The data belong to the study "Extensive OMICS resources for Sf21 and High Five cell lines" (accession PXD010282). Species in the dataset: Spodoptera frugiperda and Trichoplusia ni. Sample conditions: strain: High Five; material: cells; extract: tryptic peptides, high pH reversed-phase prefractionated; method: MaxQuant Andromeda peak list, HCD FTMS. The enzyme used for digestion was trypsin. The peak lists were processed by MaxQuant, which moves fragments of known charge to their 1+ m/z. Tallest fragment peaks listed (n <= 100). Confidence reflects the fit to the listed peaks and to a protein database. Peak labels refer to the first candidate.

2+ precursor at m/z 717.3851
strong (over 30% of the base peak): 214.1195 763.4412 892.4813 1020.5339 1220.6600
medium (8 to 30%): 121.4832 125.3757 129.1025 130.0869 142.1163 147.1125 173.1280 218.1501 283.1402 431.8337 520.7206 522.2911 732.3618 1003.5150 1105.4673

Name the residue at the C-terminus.
Lysine, symbol K.

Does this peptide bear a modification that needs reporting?
No.

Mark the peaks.
147.11: y1 +K; 522.29: y4 +DFI; 763.44: y6 +LQ; 892.48: y7 +E; 1020.53: y8 +Q; 1220.66: y10 +SL; 214.12: b2 +VN; 129.10: y1-H2O; 130.09: y1-NH3; 1003.52: y8-NH3; 283.14: b3-H2O

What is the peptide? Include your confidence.
#1 VNSLQELQDFIK - high, 99%

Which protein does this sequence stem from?
Ribonuclease (LOC113497958, A0A7E5VZ87, Trichoplusia ni), residues 39 to 50.